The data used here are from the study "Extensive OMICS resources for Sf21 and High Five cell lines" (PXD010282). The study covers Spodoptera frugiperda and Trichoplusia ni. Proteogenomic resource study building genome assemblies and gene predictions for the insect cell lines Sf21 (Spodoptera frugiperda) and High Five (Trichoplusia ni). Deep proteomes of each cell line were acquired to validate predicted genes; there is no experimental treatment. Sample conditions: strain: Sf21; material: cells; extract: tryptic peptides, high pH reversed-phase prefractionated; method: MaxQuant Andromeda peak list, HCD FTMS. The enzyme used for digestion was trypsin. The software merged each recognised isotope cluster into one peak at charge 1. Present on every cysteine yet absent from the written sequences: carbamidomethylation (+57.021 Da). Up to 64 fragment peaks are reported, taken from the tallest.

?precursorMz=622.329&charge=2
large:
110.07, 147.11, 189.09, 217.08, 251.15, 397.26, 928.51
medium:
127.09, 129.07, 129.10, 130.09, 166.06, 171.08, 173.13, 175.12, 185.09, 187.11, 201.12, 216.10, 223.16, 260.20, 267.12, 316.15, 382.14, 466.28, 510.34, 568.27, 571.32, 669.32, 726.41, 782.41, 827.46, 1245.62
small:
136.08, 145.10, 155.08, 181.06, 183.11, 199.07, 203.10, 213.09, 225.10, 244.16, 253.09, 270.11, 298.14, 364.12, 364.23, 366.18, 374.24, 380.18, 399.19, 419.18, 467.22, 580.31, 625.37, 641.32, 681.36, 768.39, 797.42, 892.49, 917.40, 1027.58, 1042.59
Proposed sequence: TDVTTTDIHIK
Est. probability: 99%
Other possibilities: none
Precursor neutral mass: 1242.643 Da
Explained peaks: {"110.07": "immonium H", "129.10": "y1-H2O", "130.09": "y1-NH3", "147.11": "y1", "173.13": "int VT-CO", "183.11": "int VT-H2O", "185.09": "int TT-H2O", "189.09": "a2", "199.07": "b2-H2O", "201.12": "int VT", "203.10": "int TT", "217.08": "b2", "223.16": "int IH-CO", "251.15": "int IH", "260.20": "y2", "298.14": "b3-H2O", "316.15": "b3", "364.23": "int IHI", "366.18": "int DIH", "397.26": "y3", "399.19": "b4-H2O", "419.18": "int TTTD", "467.22": "int TDIH", "510.34": "y4", "625.37": "y5", "726.41": "y6", "827.46": "y7", "928.51": "y8", "1027.58": "y9"}